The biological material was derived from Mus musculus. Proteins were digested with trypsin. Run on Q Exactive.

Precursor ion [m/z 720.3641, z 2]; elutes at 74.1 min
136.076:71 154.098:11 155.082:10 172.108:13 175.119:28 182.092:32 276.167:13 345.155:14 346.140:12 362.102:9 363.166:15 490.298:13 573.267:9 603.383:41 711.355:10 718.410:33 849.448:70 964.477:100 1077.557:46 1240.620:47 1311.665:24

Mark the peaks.
175.119 y1 +R, 276.167 y2 +T, 490.298 y4 +TL, 603.383 y5 +L, 718.410 y6 +D, 849.448 y7 +M, 964.477 y8 +D, 1077.557 y9 +L, 1240.620 y10 +Y, 1311.665 y11 +A, 363.166 b3 +QAY, 182.092 b2-18, 345.155 b3-18, 346.140 b3-17, 573.267 b5-18, 172.108 a2, 711.355 p-18^2, 362.102 int DMD, 136.076 imm. Y

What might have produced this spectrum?
QAYLDMDLTLTR
Match probability: 99%
Competing matches: none

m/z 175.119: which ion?
The ion at m/z 175.119 is y1, corresponding to the last residue (R), charge 1+.

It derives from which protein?
Reticulon-2 (Rtn2, O70622), residues 341 to 352.

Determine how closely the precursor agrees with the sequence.
Error +0.7 ppm vs. calculated m/z 720.3636.

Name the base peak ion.
The annotation at m/z 964.477 is y8, which stands for the last 8 residues (DMDLTLTR), charge 1+.